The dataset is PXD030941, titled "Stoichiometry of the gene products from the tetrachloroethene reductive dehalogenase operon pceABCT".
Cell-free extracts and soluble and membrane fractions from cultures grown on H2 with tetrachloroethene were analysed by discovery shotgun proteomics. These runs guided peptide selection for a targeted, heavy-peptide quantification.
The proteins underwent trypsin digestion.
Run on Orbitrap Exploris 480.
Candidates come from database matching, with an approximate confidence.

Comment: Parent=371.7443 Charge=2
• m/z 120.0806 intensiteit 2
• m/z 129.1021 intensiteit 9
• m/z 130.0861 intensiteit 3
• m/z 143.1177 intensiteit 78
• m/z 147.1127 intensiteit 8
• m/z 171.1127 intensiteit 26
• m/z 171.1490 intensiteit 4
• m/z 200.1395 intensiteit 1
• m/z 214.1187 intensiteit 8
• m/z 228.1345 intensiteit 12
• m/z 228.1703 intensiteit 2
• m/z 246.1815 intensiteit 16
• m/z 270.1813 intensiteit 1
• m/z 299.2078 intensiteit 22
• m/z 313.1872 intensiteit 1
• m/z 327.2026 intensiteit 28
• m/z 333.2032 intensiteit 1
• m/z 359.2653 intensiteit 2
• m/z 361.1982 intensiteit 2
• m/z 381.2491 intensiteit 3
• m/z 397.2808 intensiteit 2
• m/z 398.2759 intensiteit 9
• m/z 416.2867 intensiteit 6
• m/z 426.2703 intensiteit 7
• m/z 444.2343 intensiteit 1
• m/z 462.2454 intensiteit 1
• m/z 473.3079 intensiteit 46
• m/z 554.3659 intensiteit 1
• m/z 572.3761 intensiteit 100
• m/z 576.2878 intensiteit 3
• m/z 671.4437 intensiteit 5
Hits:
#1 AVVGGLVK (0.99)
Modified residues: none
Chemical formula: C34H63N9O9
Calculated mass: 741.4749 Da
Bond coverage: 7 of 7
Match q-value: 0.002
Specificity: one end was not made by the enzyme
Order taken from the database: none
Labelled peaks:
y6	572.3761
a2	143.1177
y5	473.3079
b4	327.2026
b2	171.1127
a4	299.2078
y2	246.1815
GGL internal	228.1345
y4-H2O	398.2759
y1-H2O	129.1021
y1	147.1127
VGG internal	214.1187
y4	416.2867
y7	671.4437
y1-NH3	130.0861
y3	359.2653
y2-H2O	228.1703
b3	270.1813
VVGG internal	313.1872